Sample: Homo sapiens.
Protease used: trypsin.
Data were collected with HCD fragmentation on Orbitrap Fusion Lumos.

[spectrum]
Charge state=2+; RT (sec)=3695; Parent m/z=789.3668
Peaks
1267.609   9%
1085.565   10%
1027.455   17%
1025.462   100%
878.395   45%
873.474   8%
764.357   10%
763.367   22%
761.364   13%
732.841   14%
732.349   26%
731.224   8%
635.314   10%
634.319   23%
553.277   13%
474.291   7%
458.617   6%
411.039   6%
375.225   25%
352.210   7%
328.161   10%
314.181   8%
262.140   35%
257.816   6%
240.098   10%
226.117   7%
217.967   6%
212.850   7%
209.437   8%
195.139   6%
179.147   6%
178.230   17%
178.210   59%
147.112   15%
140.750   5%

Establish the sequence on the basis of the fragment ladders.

The precursor m/z of 789.3668 at charge 2+ translates to a neutral mass of 1576.719 Da.

y series from the C-terminal end, starting value H2O + H+ (19.018):
y1 147.112: +128.094 = K
y2 262.140: +115.028 = D
y3 375.225: +113.085 = L/I
y4 474.291: +99.066 = V
y5 634.319: +160.028 = C(+57.02)
y6 763.367: +129.048 = E
y7 878.395: +115.028 = D
y8 1025.462: +147.067 = F
y? 1267.609: +242.147 = perhaps K + N (order unknown)
Mass difference, last y ion to MH+: 310.12 = perhaps F + Y, or M(+15.99) + Y (order unknown)

Starting from a proton (1.007), the b series reads from the N-terminus:
b? 240.098: +239.091 = unidentified residues
b? 553.277: +313.179 = unidentified residues

Between the cleavages of b 240.098 and y 1267.609, by the precursor mass: 71.03 = A

That gives {239.091}A{242.147}FDEC[Carbamidomethyl]VLDK; these steps do not settle the rest. Each L may be isoleucine.

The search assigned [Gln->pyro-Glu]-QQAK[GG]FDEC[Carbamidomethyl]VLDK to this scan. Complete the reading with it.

[Gln->pyro-Glu]-QQ accounts for the 239.091 gap (calc. 239.091).
K[GG] accounts for the 242.147 gap (calc. 242.138).
Peptide mass: 1576.719 Da (calculated).

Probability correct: 99%
Peaks accounted for: y1 +K = 147.112; y2 +D = 262.140; y3 +L = 375.225; y4 +V = 474.291; y5 +C[Carbamidomethyl] = 634.319; y6 +E = 763.367; y7 +D = 878.395; y8 +F = 1025.462; y9 +K[GG] = 1267.609; b2 +[Gln->pyro-Glu]-QQ = 240.098; b4 +AK[GG] = 553.277; AK[GG] internal = 314.181